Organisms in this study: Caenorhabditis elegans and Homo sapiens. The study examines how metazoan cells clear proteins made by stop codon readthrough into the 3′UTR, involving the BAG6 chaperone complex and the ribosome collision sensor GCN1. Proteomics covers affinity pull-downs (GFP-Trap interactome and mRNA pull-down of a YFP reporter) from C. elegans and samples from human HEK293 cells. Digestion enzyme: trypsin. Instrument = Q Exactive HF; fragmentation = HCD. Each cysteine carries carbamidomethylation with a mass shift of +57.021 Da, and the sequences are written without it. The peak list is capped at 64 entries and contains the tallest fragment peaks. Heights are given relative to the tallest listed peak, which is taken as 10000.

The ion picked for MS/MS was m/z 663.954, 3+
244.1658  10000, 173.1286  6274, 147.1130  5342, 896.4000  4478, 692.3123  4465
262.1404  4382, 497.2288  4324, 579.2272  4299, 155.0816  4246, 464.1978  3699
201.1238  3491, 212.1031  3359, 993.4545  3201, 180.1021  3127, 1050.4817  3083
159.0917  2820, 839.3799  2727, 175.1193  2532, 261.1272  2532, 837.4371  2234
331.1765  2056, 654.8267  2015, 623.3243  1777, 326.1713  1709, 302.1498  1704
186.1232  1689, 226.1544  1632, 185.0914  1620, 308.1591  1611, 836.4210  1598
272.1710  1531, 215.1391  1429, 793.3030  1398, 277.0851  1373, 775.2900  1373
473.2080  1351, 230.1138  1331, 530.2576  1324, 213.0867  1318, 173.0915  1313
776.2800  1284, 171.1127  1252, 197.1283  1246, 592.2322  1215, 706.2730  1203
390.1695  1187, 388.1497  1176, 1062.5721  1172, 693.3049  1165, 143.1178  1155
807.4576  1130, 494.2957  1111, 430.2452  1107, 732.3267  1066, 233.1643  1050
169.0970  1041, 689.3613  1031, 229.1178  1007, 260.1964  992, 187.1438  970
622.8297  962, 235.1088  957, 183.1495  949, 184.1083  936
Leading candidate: LM[+15.9949]ESDNSFGPGFLDSDDK
Confidence: 0.99
Alternative assignments: -
Modifications: oxidation on M2
Elemental formula: C84H124N20O34S
Calculated monoisotopic mass: 1988.8310 Da
Bonds covered: 14 of 17
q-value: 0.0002
From protein: Transthyretin-like protein 2 (ttr-2, P34500)
Residues: 47-64
Protein's organism: Caenorhabditis elegans
Neutral mass: 1988.840 Da
Interpreted peaks: 147.1130 y1, 896.4000 y8, 692.3123 y6, 262.1404 y2, 497.2288 y9²⁺, 579.2272 y5, 464.1978 y4, 212.1031 int(GPG), 993.4545 y9, 1050.4817 y10, 839.3799 y7, 261.1272 b2, 326.1713 b3-CH4SO, 302.1498 int(FGP), 793.3030 b7, 775.2900 b7-H2O, 776.2800 b7-NH3, 197.1283 b2-CH4SO, 592.2322 b5, 706.2730 b6, 390.1695 b3